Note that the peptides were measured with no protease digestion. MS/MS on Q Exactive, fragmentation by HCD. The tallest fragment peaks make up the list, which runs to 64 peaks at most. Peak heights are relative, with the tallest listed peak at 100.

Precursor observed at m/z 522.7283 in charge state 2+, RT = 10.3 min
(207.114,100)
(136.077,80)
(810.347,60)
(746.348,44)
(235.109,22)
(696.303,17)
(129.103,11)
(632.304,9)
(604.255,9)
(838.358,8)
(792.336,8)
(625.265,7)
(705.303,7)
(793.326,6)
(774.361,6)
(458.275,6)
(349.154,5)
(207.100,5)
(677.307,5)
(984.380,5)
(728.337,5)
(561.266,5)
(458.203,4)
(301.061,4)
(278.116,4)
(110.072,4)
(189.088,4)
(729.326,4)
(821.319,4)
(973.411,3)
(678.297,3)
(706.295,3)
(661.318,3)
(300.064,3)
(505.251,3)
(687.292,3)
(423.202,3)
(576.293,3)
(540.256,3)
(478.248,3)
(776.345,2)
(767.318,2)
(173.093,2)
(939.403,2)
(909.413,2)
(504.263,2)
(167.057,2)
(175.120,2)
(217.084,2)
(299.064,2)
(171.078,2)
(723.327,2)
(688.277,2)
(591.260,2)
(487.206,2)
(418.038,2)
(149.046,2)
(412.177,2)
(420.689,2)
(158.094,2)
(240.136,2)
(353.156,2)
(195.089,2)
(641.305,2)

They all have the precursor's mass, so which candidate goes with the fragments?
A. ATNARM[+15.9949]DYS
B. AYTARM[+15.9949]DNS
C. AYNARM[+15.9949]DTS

C

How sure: 0.99
Fragment assignments: [(136.077, "Imm-Y"), (189.088, "y2-H2O"), (207.100, "y2"), (207.114, "a2"), (217.084, "DT internal"), (235.109, "b2"), (278.116, "YN internal"), (349.154, "b3"), (487.206, "y8++"), (561.266, "y5-CH4SO"), (576.293, "b5"), (625.265, "y5"), (632.304, "y6-CH4SO"), (678.297, "y6-H2O"), (696.303, "y6"), (723.327, "b6"), (746.348, "y7-CH4SO"), (774.361, "b7-CH4SO"), (792.336, "y7-H2O"), (793.326, "y7-NH3"), (810.347, "y7"), (838.358, "b7"), (909.413, "y8-CH4SO"), (939.403, "b8"), (973.411, "y8")]